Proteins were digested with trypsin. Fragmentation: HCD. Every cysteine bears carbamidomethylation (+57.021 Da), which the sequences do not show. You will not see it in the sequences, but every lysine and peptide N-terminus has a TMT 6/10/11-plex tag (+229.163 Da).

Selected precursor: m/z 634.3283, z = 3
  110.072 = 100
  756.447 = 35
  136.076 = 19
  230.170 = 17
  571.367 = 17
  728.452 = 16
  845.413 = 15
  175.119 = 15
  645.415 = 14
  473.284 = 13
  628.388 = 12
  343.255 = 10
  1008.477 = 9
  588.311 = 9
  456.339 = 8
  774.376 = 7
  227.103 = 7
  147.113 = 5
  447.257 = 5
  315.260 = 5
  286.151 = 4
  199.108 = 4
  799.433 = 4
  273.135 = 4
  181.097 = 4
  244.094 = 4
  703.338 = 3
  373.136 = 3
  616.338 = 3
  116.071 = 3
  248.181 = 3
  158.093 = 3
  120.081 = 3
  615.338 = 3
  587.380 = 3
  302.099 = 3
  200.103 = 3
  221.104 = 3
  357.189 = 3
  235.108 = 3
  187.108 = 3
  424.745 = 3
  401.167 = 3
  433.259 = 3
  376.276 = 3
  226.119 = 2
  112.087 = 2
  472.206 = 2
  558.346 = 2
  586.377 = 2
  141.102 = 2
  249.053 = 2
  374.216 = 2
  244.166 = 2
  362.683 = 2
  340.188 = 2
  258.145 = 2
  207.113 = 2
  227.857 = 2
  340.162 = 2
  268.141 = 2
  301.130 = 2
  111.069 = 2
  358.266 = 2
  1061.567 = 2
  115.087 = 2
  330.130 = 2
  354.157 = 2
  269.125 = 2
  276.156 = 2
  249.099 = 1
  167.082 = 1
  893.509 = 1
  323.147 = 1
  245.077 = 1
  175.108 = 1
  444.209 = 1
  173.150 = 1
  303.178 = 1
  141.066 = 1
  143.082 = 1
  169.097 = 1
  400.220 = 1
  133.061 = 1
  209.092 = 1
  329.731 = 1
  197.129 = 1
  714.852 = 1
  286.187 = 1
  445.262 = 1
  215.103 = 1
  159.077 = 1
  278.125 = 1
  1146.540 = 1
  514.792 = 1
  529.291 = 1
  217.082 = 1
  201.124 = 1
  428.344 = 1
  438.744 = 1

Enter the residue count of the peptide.
It has 15 residues.

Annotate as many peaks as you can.
175.119 y1 +R; 303.178 y2 +Q; 374.216 y3 +A; 473.284 y4 +V; 588.311 y5 +D; 703.338 y6 +D; 774.376 y7 +A; 845.413 y8 +A; 1008.477 y9 +Y; 444.209 y12+++ +GQH; 343.255 b1 +L; 456.339 b2 +I; 571.367 b3 +D; 628.388 b4 +G; 756.447 b5 +Q; 893.509 b6 +H; 447.257 b6++; 714.852 b11++; 158.093 y1-NH3; 286.151 y2-NH3; 357.189 y3-NH3; 438.744 b6-NH3++; 315.260 a1; 428.344 a2; 728.452 a5; 115.087 AA-CO internal; 143.082 AA internal; 187.108 DV-CO internal; 200.103 AQ internal; 207.113 YA-CO internal; 215.103 DV internal; 235.108 YA internal; 273.135 HY-CO internal; 301.130 HY internal; 302.099 ADD internal; 323.147 GQH internal; 330.130 DDV internal; 373.136 AADD internal; 401.167 ADDV internal; 110.072 immonium H; 112.087 immonium R-NH3; 136.076 immonium Y; 230.170 whole tag

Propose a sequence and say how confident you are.
- LIDGQHYAADDVAQR	99%